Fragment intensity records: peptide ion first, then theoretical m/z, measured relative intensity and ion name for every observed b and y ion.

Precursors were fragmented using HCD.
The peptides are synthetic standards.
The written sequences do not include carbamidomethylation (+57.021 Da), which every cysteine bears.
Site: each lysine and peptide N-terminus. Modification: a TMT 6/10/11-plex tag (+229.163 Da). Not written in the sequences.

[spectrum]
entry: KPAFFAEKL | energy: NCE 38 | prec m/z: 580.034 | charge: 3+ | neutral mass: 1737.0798
132.10(3.00) y1
294.22(100.00) b1^2
342.74(9.00) b2^2
378.26(62.99) b3^2
418.76(1.00) y5^2
451.80(77.98) b4^2
489.36(43.99) y2
525.33(54.00) b5^2
560.85(35.01) b6^2
576.34(12.00) y8^2
587.43(58.01) b1
618.40(37.01) y3
625.37(32.01) b7^2
689.44(56.01) y4
836.51(33.01) y5
902.59(8.00) b4
983.58(17.00) y6
1049.65(4.00) b5
1054.61(8.00) y7
1120.69(4.00) b6
1151.67(50.00) y8
1249.73(5.00) b7

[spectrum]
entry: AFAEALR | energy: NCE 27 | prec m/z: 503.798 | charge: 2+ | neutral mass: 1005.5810
175.12(100.00) y1
288.20(4.00) y2
301.21(23.00) b1
359.24(56.01) y3
448.28(8.00) b2
488.28(3.00) y4
519.31(11.00) b3
559.32(5.00) y5
648.36(43.99) b4
706.39(13.00) y6
719.39(40.99) b5
832.48(24.00) b6

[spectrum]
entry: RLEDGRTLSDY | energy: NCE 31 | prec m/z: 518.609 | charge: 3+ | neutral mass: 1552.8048
182.08(97.50) y1
193.64(20.01) b1^2
297.11(25.00) y2
314.70(22.51) b3^2
372.22(100.00) b4^2
384.14(7.50) y3
629.36(7.50) b9^2
686.87(20.01) b10^2
743.42(10.00) b4
811.39(57.51) y7
926.42(15.00) y8

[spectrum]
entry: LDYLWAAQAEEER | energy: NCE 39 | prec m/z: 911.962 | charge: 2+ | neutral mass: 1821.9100
175.12(40.99) y1
304.16(37.99) y2
343.25(23.00) b1
433.20(17.00) y3
458.28(100.00) b2
562.25(4.00) y4
621.34(42.99) b3
633.28(8.00) y5
734.43(52.00) b4
761.34(5.00) y6
832.38(13.00) y7
903.42(21.00) y8
920.51(24.00) b5
991.55(20.00) b6
1062.58(12.00) b7
1089.50(24.00) y9
1190.64(5.00) b8
1202.58(13.00) y10
1261.68(2.00) b9
1365.64(32.01) y11
1390.72(2.00) b10
1480.67(14.00) y12
1519.76(2.00) b11

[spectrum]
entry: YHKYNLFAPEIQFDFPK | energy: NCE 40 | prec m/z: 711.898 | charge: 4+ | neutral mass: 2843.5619
237.17(20.00) y2^2
310.70(1.00) y3^2
376.28(50.98) y1
388.89(12.00) b5^3
393.23(7.00) b1
426.59(9.00) b6^3
444.28(8.00) b3^2
473.33(100.00) y2
475.61(3.00) b7^3
499.29(2.00) b8^3
525.81(5.00) b4^2
530.29(3.00) b2
582.83(45.00) b5^2
620.40(23.00) y3
639.37(50.00) b6^2
712.91(66.02) b7^2
735.42(17.00) y4
748.43(64.99) b8^2
796.95(3.00) b9^2
861.47(36.01) b10^2
882.49(14.00) y5
887.55(3.00) b3
918.02(5.00) b11^2
982.05(2.00) b12^2
1010.55(3.00) y6
1123.63(2.00) y7
1164.66(4.00) b5
1277.74(2.00) b6
1424.81(5.00) b7
1495.85(3.00) b8

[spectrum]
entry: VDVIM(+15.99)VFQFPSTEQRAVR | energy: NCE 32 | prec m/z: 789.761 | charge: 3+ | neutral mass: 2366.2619
175.12(100.00) y1
315.20(79.98) y5^2
329.24(39.99) b1
444.27(79.98) b2
522.28(60.01) y9^2
543.33(39.99) b3
595.82(20.00) y10^2
656.42(79.98) b4
803.45(60.01) b5
902.52(39.99) b6
962.51(20.00) y16^2
1020.02(20.00) y17^2
1043.56(60.01) y9
1049.59(20.00) b7
1097.08(39.99) b17^2

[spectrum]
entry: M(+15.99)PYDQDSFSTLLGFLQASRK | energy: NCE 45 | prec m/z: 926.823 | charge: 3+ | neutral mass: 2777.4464
376.28(100.00) y1
377.21(62.01) b1
568.34(9.00) y8^2
619.41(9.00) y3
624.88(9.00) y9^2
637.32(17.00) b3
681.43(8.00) y10^2
690.45(22.00) y4
731.95(8.00) y11^2
752.35(27.00) b4
818.50(17.00) y5
880.41(11.00) b5
892.52(13.00) y14^2
995.43(13.00) b6
1078.66(20.00) y7
1082.47(13.00) b7
1135.68(85.01) y8
1248.76(68.02) y9
1361.85(15.00) y10
1462.89(13.00) y11
1549.93(15.00) y12

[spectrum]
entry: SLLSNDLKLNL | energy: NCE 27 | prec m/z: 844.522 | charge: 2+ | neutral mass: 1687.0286
246.14(2.00) y2
317.20(29.00) b1
359.23(2.00) y3
430.29(42.99) b2
543.37(54.98) b3
630.40(14.00) b4
665.41(75.98) b8^2
716.49(15.00) y4
721.95(97.02) b9^2
744.45(9.00) b5
778.97(100.00) b10^2
829.57(70.02) y5
859.47(68.02) b6
972.56(9.00) b7
1058.64(7.00) y7
1145.67(24.00) y8
1258.76(12.00) y9
1371.84(6.00) y10

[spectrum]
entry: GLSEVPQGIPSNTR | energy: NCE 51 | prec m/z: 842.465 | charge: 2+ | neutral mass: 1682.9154
175.12(41.99) y1
276.17(11.00) y2
287.19(97.02) b1
390.21(4.00) y3
400.28(60.01) b2
477.24(3.00) y4
487.31(68.99) b3
574.29(14.00) y5
616.35(100.00) b4
715.42(18.01) b5
744.40(2.00) y7
812.47(1.00) b6
940.53(1.00) b7
969.51(3.00) y9

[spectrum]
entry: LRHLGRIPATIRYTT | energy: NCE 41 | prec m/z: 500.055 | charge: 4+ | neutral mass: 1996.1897
120.07(65.53) y1
221.11(13.79) y2
250.18(86.23) b2^2
318.71(20.69) b3^2
321.55(100.00) b6^3
343.25(37.94) b1
375.25(10.35) b4^2
391.59(10.35) b8^3
403.76(41.38) b5^2
448.95(65.53) b10^3
481.81(34.47) b6^2
486.65(34.47) b11^3
499.36(34.47) b2
540.28(24.13) y4
552.32(10.35) y14^3
624.86(37.94) y11^2
653.36(58.64) y5
672.92(24.13) b10^2
681.40(41.38) y12^2
729.47(17.24) b11^2
749.93(20.69) y13^2
754.41(65.53) y6
825.45(41.38) y7
922.50(72.41) y8

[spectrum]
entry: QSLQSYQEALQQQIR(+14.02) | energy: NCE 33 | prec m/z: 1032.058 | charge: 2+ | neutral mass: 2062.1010
189.13(100.00) y1
302.22(5.00) y2
358.23(56.98) b1
430.28(7.00) y3
445.26(35.01) b2
558.34(43.99) y4
686.39(54.98) y5
689.36(2.00) y11^2
773.44(22.00) b5
799.48(11.00) y6
870.52(21.00) y7
936.50(16.00) b6
999.56(13.00) y8
1064.56(13.00) b7
1127.62(13.00) y9
1193.60(16.00) b8
1264.64(20.00) b9
1290.68(11.00) y10
1377.71(29.00) y11
1505.77(21.00) y12
1618.85(6.00) y13
1705.89(9.00) y14
1761.90(3.00) b13

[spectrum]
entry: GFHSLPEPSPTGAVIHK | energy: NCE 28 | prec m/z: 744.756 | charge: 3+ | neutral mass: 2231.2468
257.17(18.01) y2^2
313.71(13.00) y3^2
329.68(11.00) b4^2
376.28(34.01) y1
386.22(17.00) b5^2
398.77(6.00) y5^2
427.28(12.00) y6^2
499.27(36.01) b7^2
513.33(77.00) y2
526.33(79.98) y8^2
547.80(6.00) b8^2
571.32(14.00) b3
591.31(18.01) b9^2
618.37(100.00) y10^2
626.42(49.00) y3
658.35(28.00) b4
690.36(6.00) b11^2
718.87(18.01) b12^2
725.49(22.00) y4
731.42(56.01) y12^2
754.39(50.00) b13^2
771.44(83.01) b5
803.92(54.98) b14^2
853.55(14.00) y6
860.47(16.00) b15^2
929.00(7.00) b16^2
954.59(7.00) y7
997.53(52.98) b7
1051.65(26.00) y8
1181.62(14.00) b9
1235.73(18.01) y10

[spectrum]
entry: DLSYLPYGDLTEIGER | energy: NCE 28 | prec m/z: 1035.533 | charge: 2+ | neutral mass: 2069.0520
175.12(12.00) y1
345.20(21.00) b1
361.18(5.00) y3
458.28(18.99) b2
474.27(14.00) y4
545.31(22.00) b3
603.31(2.00) y5
704.36(3.00) y6
708.38(42.99) b4
817.44(37.01) y7
821.46(100.00) b5
918.51(2.00) b6
932.47(3.00) y8
989.49(7.00) y9
1081.58(5.00) b7
1152.55(4.00) y10
1249.61(83.01) y11
1253.63(22.00) b9
1362.69(16.00) y12
1366.71(2.00) b10
1467.76(2.00) b11
1525.75(7.00) y13
1596.80(4.00) b12
1612.79(9.00) y14
1709.88(3.00) b13
1725.87(4.00) y15